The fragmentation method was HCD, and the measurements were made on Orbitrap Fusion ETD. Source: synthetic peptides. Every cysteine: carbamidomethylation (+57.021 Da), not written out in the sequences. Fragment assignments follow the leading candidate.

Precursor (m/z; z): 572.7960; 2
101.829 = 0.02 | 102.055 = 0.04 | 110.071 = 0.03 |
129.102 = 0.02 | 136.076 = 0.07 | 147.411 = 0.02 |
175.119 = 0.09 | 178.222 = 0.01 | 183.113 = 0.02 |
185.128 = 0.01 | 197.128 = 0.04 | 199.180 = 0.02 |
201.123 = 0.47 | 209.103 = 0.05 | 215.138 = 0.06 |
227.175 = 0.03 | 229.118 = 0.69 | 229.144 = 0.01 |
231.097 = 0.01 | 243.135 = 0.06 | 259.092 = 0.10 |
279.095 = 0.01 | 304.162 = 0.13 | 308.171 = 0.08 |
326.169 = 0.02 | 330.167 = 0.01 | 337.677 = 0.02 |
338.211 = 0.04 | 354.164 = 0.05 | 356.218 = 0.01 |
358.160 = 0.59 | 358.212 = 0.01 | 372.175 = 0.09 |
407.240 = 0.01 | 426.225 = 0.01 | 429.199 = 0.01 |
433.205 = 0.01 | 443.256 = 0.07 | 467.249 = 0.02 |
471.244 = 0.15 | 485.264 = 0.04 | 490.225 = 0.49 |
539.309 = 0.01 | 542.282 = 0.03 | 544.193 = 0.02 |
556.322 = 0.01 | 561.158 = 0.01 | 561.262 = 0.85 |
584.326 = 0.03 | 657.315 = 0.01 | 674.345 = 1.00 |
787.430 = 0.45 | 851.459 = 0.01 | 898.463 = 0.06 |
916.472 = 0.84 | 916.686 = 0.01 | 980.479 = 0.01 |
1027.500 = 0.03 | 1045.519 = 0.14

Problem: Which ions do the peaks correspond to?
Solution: 102.055 -> imm E, 175.119 -> y1, 185.128 -> int. LA, 199.180 -> int. IL-CO, 201.123 -> a2, 215.138 -> int. EI-CO, 227.175 -> int. IL, 229.118 -> b2, 231.097 -> int. EE-CO, 243.135 -> int. EI, 259.092 -> int. EE, 304.162 -> y2, 330.167 -> a3, 337.677 -> y6++, 338.211 -> int. EIL-H2O, 354.164 -> int. EEI-H2O, 356.218 -> int. EIL, 358.160 -> b3, 372.175 -> int. EEI, 433.205 -> y3, 443.256 -> a4, 471.244 -> b4, 485.264 -> int. EEIL, 490.225 -> y4, 561.262 -> y5, 584.326 -> b5, 657.315 -> y6-NH3, 674.345 -> y6, 787.430 -> y7, 898.463 -> y8-H2O, 916.472 -> y8, 1027.500 -> y9-H2O, 1045.519 -> y9

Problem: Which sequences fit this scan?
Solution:
#1 VEEILAGEER: very strong

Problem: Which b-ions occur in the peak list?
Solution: b2, b3, b4 and b5.

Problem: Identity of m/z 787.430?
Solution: m/z 787.430 is labelled y7, which refers to the last 7 residues (ILAGEER), charge 1+.

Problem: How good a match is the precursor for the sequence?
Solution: The deviation from the calculated m/z of 572.7959 is +0.2 ppm.

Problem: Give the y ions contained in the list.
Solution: y1, y2, y3, y4, y5, y6, y7, y8 and y9.